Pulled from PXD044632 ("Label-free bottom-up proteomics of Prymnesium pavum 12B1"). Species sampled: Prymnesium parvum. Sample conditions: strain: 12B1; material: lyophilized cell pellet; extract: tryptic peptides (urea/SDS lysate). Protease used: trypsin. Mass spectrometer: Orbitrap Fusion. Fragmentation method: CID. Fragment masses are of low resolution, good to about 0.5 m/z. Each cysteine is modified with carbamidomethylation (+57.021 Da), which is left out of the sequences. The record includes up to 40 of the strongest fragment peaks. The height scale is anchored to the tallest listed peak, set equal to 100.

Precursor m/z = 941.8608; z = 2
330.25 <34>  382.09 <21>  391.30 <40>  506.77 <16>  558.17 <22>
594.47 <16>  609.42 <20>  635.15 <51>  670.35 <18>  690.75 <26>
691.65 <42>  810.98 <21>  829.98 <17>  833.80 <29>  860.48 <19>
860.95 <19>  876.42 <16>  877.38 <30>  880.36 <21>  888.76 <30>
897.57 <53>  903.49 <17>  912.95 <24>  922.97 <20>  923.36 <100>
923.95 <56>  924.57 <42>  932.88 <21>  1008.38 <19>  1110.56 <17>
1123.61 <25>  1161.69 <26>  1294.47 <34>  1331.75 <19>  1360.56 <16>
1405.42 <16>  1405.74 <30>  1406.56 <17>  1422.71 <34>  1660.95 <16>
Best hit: SELMQNGDDEEDESER
How sure: confident
Modified residues: none; Elemental formula: C71H111N21O37S; Theoretical neutral mass: 1881.7170 Da; Backbone bonds with an ion: 8 of 15; Species: Prymnesium parvum; Measured neutral mass: 1881.707 Da; Residues the ladder does not order: S1-E2, N6-G7, D9-E11, D12-E13, S14-R16
Matched peaks:
330.25 b3
391.30 y3
635.15 y5
833.80 y14^2
876.42 y7-NH3
932.88 prec-H2O^2
1008.38 y8
1123.61 y9
1294.47 y11
1422.71 y12